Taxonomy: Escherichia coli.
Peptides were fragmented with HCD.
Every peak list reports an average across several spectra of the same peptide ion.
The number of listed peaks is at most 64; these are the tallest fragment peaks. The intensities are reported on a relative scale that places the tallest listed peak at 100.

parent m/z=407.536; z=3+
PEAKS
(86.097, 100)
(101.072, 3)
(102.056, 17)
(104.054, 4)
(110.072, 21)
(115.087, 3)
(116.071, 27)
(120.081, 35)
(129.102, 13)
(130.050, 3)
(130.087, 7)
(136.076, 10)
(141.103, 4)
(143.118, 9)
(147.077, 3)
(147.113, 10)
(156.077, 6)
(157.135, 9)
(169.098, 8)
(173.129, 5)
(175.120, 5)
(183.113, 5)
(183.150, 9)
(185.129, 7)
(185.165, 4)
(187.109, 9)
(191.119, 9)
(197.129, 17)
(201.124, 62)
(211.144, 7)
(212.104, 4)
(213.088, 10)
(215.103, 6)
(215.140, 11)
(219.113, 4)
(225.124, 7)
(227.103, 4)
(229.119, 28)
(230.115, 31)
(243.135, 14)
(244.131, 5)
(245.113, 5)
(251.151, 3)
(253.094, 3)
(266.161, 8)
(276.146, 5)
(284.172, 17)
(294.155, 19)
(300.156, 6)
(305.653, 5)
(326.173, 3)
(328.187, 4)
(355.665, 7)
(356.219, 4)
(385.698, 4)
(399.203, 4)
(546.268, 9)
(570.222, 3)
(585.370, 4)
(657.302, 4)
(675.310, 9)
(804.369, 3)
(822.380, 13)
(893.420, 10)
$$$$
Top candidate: VDLAFEFDHK - very high, 99%
Formula: C57H81N13O17
Explained intensity: 39%
From protein: D-alanine--D-alanine ligase A (ddlA, P0A6J8)
Residues: 208-217
Taxon: Escherichia coli
Explained peaks: 86.10 [immonium L/I], 120.08 [immonium F], 110.07 [immonium H], 102.06 [immonium E], 284.17 [y2], 129.10 [y1-H2O], 147.11 [y1], 893.42 [y7], 546.27 [y4], 187.11 [a2], 266.16 [y2-H2O], 130.09 [y1-NH3], 215.10 [b2], 300.16 [int(DLA)], 399.20 [y3], 328.19 [b3]